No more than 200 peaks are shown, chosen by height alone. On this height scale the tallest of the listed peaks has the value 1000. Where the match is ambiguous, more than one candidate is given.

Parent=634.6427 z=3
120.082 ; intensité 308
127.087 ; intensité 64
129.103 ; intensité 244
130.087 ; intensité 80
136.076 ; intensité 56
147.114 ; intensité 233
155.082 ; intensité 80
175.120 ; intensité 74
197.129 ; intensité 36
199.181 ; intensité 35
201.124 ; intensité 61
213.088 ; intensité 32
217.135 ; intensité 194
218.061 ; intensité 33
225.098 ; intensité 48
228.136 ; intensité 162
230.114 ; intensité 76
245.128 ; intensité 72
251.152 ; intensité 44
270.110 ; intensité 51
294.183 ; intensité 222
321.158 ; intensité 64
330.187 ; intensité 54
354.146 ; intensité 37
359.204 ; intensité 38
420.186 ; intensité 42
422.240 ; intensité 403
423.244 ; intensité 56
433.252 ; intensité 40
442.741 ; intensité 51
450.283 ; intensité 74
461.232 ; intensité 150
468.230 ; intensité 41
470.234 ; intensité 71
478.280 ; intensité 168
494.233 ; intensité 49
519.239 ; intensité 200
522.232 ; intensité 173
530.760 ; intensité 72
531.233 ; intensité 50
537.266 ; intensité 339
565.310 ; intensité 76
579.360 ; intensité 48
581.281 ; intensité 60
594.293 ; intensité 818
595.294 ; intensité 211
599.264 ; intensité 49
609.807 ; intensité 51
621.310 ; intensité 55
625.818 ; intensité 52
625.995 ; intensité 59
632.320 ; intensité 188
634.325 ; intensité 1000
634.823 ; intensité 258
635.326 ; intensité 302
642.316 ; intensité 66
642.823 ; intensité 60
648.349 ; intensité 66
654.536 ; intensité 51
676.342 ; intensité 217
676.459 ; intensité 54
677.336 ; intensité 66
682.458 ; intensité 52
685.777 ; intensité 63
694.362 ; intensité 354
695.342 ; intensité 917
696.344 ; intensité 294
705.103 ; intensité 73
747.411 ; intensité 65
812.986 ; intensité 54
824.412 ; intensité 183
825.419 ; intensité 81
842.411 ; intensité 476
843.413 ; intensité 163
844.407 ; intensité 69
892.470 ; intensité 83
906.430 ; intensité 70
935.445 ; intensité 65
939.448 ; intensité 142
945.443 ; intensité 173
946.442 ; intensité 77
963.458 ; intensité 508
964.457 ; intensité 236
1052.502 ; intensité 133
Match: LNLHSEPDGPFTGN[Deamidated]GAFK
Confidence: 98%
PTMs: deamidation on N14
Precursor mass error: +5.6 ppm
Bonds covered: 13 of 17
Observed mass: 1900.906 Da
Order taken from the database: L1-N2, L3-H4, P7-D8, G15-A16
Ions assigned:
F immonium	120.082
internal-GP-CO	127.087
y1-H2O	129.103
y1-NH3	130.087
y1	147.114
internal-GP	155.082
internal-PD	213.088
internal-PF-CO	217.135
internal-HS	225.098
b2	228.136
internal-PF	245.128
internal-LH	251.152
internal-PDG	270.110
y2	294.183
internal-HSE	354.146
y4	422.240
y4+i	423.244
a4	450.283
y9-H2O^2	461.232
y9^2	470.234
b4	478.280
b10^2	530.760
y5	537.266
b5	565.310
y6	594.293
y6+i	595.294
b6-H2O	676.342
b6-NH3	677.336
b6	694.362
y7	695.342
y7+i	696.344
y8	842.411
y8+i	843.413
b8	906.430
b9-H2O	945.443
b9-H2O+i	946.442
b9	963.458
b9+i	964.457

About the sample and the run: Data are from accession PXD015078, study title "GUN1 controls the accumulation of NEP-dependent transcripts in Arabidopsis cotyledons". Sample organism: Arabidopsis thaliana. Sample details: strain: Col-0; genotype: wild type; material: seedlings (cotyledons); treatment: lincomycin; time: 6 days after sowing; extract: soluble protein fraction. Proteolysis: trypsin. Measurements were performed with Q Exactive as the instrument.